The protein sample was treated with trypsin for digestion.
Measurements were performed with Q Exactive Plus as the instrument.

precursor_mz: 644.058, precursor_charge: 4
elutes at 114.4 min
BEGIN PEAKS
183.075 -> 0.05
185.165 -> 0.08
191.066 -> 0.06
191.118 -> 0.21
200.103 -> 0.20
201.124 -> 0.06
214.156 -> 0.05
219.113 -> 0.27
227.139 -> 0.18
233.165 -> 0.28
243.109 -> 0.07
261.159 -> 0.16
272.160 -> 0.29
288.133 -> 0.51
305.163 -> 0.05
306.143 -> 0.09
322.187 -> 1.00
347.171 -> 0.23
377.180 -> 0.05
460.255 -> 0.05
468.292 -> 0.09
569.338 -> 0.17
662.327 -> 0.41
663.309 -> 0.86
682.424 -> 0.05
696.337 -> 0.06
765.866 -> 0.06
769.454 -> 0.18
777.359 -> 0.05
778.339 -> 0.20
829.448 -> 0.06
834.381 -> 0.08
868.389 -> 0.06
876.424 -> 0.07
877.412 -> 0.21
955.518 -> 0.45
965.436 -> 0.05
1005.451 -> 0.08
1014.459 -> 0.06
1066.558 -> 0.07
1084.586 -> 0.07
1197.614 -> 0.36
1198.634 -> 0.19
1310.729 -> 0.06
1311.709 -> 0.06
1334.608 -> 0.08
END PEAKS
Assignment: GTFASLSELHC[Carbamidomethyl]DKLHVDPEN[Deamidated]FR, probable
Modified residues: carbamidomethylation on C11 and deamidation on N20
Chemical formula: C112H169N31O37S
Calculated mass: 2572.2016 Da
Stretches of unproven order: G1-F3, S5-L9, C11-L14, P18-E19, F21-R22
Peak assignments:
201.124	int. SL
219.113	y3²⁺
272.160	int. ASL
288.133	b3-H2O
305.163	y2-NH3
306.143	b3
322.187	y2
377.180	b4
663.309	y5
765.866	y12²⁺
778.339	y6
834.381	y13²⁺
877.412	y7
1014.459	y8